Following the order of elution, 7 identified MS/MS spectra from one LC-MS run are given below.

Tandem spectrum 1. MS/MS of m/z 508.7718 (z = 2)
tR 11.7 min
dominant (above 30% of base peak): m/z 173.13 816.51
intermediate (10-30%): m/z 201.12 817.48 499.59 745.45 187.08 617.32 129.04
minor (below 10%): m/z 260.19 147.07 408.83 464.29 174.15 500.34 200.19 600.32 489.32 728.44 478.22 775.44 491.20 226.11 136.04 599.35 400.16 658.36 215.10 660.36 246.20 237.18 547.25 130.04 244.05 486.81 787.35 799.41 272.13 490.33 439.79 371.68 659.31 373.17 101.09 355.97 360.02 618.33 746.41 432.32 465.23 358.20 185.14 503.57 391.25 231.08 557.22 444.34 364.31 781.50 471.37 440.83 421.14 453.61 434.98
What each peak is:
y1 +K 147.07
y2 +L 260.19
y4 +ND 489.32
y5 +Q 617.32
y6 +Q 745.45
y7 +A 816.51
y7^2 408.83
b2 +SI 201.12
b3 +A 272.13
y1-H2O 129.04
y3-NH3 358.20
y5-H2O 599.35
y5-NH3 600.32
y7-NH3 799.41
a2 173.13
precursor-H2O^2 499.59
y5+i 618.33
y6+i 746.41
y7+i 817.48
First choice: SIAQQNDLK (very strong, 99%)
Modifications: none

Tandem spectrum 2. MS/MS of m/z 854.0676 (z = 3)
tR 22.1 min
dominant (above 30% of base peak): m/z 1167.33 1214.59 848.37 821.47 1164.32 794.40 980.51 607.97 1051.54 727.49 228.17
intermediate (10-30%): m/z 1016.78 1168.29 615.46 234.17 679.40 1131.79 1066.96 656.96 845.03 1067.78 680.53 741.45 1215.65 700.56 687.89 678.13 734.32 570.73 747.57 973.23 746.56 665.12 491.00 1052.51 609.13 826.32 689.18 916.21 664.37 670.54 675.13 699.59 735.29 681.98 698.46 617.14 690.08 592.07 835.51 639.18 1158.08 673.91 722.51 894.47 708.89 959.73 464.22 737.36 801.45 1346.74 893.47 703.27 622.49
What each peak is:
y2 +SK 234.17
y4 +DD 464.22
y6 +SK 679.40
y7 +D 794.40
y8 +V 893.47
y9 +S 980.51
y10 +A 1051.54
y11 +Y 1214.59
y11^2 607.97
y15^2 801.45
y18^2 +DVE 973.23
y19^2 +S 1016.78
y20^2 +T 1066.96
y21^2 +E 1131.79
y22^2 +A 1167.33
y23^3 +K 821.47
b2 +VK 228.17
b13 1346.74
b13^2 673.91
b22^2 1164.32
y22-H2O^2 1158.08
b12-H2O^2 615.46
b14-H2O^2 746.56
precursor-H2O^3 848.37
y10+i 1052.51
y11+i 1215.65
First choice: VKAETSDVENSSVYASVDSKDDSK (very strong, 99%)
Modifications: none

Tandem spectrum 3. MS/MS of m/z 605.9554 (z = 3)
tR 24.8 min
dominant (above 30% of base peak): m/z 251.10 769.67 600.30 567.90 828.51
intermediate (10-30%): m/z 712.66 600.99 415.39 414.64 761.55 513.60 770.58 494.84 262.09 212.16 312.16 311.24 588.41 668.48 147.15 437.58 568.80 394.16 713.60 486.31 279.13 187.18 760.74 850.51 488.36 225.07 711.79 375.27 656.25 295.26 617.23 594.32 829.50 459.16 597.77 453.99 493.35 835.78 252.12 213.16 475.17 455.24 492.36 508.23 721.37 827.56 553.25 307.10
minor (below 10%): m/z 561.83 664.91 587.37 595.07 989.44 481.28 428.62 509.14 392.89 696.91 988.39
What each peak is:
y1 +K 147.15
y2 +D 262.09
y3 +L 375.27
y4 +L 488.36
y5 +E 617.23
y7 +PN 828.51
y11^2 668.48
y13^2 +DS 769.67
y14^3 +Y 567.90
b2 +DY 279.13
b3 +D 394.16
b4 +S 481.28
b8 988.39
b8^2 494.84
b11^2 +PNE 664.91
b12^2 +L 721.37
a2 251.10
y7+i 829.50
First choice: DYDSHKQNPNELLDK (very strong, 99%)
Modifications: none

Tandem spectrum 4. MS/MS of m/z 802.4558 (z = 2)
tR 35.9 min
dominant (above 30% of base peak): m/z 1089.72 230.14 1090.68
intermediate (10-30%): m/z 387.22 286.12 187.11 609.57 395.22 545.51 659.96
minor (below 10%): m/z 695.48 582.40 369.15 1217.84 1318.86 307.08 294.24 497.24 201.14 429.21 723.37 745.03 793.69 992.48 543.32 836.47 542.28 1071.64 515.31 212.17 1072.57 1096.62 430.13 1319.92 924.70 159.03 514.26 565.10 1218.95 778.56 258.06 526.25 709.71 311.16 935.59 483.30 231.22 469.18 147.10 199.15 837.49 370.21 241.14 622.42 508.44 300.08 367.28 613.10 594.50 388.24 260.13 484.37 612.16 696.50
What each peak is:
y1 +K 147.10
y2 +F 294.24
y3 +T 395.22
y4 +I 508.44
y5 +N 622.42
y6 +T 723.37
y7 +I 836.47
y8 +V 935.59
y9 +G 992.48
y10 +P 1089.72
y10^2 545.51
y11 +K 1217.84
y11^2 609.57
y12 +T 1318.86
y12^2 659.96
y14^2 +AV 745.03
b2 +DA 187.11
b3 +V 286.12
b4 +T 387.22
b5 +K 515.31
b11 1096.62
y10-H2O 1071.64
b4-H2O 369.15
b5-H2O 497.24
b6-H2O 594.50
a2 159.03
a3 258.06
b4+i 388.24
y7+i 837.49
y10+i 1090.68
y11+i 1218.95
y12+i 1319.92
First choice: DAVTKPGVITNITFK (very strong, 99%)
Modifications: none

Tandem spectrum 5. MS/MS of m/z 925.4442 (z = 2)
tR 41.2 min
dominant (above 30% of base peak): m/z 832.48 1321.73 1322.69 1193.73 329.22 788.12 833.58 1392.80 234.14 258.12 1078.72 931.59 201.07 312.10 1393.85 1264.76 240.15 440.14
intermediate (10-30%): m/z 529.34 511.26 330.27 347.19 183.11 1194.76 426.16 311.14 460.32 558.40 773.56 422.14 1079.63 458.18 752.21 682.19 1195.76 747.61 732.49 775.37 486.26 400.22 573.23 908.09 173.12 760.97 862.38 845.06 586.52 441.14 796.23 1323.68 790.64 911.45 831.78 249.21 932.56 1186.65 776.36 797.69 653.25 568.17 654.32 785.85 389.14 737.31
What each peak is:
y2 +SK 234.14
y3 +I 347.19
y4 +L 460.32
y7 +GEE 775.37
y8 +G 832.48
y9 +V 931.59
y10 +F 1078.72
y11 +D 1193.73
y12 +A 1264.76
y13 +G 1321.73
y14 +A 1392.80
y15^2 +Q 760.97
b2 +EA 201.07
b4 +EQ 458.18
b5 +A 529.34
b2-H2O 183.11
b5-H2O 511.26
a2 173.12
a6 558.40
y8+i 833.58
y9+i 932.56
y10+i 1079.63
y11+i 1194.76
y13+i 1322.69
y14+i 1393.85
First choice: EAEQAGADFVGGEELISK (very strong, 99%)
Modifications: none

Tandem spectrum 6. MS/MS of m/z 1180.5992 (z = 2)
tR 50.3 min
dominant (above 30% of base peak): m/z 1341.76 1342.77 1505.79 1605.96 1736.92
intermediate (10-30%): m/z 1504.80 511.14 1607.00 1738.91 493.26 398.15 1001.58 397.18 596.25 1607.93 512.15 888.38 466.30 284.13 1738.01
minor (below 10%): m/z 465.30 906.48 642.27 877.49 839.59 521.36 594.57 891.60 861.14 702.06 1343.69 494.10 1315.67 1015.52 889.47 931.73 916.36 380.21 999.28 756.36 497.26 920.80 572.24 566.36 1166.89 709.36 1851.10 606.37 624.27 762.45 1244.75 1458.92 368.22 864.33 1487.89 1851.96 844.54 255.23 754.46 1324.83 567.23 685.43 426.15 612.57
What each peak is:
y5 572.24
y6 +L 685.43
y9 +STQ 1001.58
y11 +EN 1244.75
y12 +P 1341.76
y13 +Y 1504.80
y14 +T 1605.96
y15 +M 1736.92
b6 511.14
b7 +I 624.27
y4-H2O 497.26
y12-NH3 1324.83
y13-NH3 1487.89
b6-H2O 493.26
b7-H2O 606.37
a5 368.22
a7 596.25
b6-H2O+i 494.10
b6+i 512.15
y12+i 1342.77
y14+i 1607.00
y15+i 1738.01
First choice: IGGPADIMTYPENSTQLGNIIR (strong, 90%)
Modifications: none

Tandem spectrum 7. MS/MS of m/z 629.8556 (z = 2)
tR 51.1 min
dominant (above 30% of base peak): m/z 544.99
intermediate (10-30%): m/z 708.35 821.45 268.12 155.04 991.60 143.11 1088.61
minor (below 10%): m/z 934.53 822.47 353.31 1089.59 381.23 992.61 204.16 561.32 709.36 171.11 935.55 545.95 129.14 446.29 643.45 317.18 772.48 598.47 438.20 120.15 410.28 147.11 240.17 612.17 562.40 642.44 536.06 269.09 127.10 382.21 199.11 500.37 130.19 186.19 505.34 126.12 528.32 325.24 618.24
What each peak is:
y1 +K 147.11
y2 +G 204.16
y3 +L 317.18
y4 +E 446.29
y5 +D 561.32
y6 +F 708.35
y7 +I 821.45
y8 +L 934.53
y9 +G 991.60
y10 +P 1088.61
y10^2 544.99
b2 +GI 171.11
b3 +P 268.12
y1-H2O 129.14
a2 143.11
y5+i 562.40
y6+i 709.36
y7+i 822.47
y8+i 935.55
y9+i 992.61
y10+i 1089.59
First choice: GIPGLIFDELGK (very strong, 99%)
Modifications: none

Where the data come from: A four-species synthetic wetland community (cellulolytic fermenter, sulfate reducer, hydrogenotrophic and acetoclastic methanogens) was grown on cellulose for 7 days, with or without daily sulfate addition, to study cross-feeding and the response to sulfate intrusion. Sample details: organism: Ruminiclostridium cellulolyticum + Desulfovibrio vulgaris + Methanospirillum hungatei + Methanosaeta concilii; strain: H10 + Hildenborough + JF-1 + GP6; material: cells (quad-culture cell pellet); medium: modified VM medium with 10 g/L cellulose. Peptides were generated by digestion with trypsin. These are HCD spectra acquired on LTQ Orbitrap Elite. MS2 resolution: low (0.5 m/z tolerance).